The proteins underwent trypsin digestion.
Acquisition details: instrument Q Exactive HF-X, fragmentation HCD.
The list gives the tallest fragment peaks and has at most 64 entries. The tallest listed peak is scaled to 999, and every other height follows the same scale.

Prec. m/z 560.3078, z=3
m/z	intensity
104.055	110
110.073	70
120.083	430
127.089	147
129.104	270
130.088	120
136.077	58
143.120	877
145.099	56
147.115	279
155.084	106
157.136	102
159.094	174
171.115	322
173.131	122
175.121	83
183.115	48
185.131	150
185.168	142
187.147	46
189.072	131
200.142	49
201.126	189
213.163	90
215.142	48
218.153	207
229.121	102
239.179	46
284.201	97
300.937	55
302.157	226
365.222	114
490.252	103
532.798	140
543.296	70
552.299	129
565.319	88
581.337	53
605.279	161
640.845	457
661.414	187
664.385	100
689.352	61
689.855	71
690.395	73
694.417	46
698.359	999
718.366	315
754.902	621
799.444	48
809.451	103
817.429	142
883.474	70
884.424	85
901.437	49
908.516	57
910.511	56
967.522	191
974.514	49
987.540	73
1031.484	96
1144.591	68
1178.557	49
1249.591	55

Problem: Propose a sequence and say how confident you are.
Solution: GLIDSERPGELFFAK
Est. probability: 99%

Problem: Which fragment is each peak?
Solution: 120.083 = F immonium, 127.089 = PG-CO internal, 129.104 = y1-H2O, 130.088 = y1-NH3, 143.120 = a2, 147.115 = y1, 155.084 = PG internal, 171.115 = b2, 183.115 = y3++, 200.142 = y2-H2O, 201.126 = y2-NH3, 218.153 = y2, 229.121 = ID internal, 284.201 = b3, 365.222 = y3, 640.845 = y11++, 689.352 = y12-H2O++, 689.855 = y12-H2O++ M+1, 698.359 = y12++, 754.902 = y13++

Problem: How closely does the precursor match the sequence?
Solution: The computed m/z is 560.2982; the error is therefore +17.2 ppm.

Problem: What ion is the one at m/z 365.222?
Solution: The ion observed at m/z 365.222 is y3. It represents the last 3 residues (FAK), charge 1+.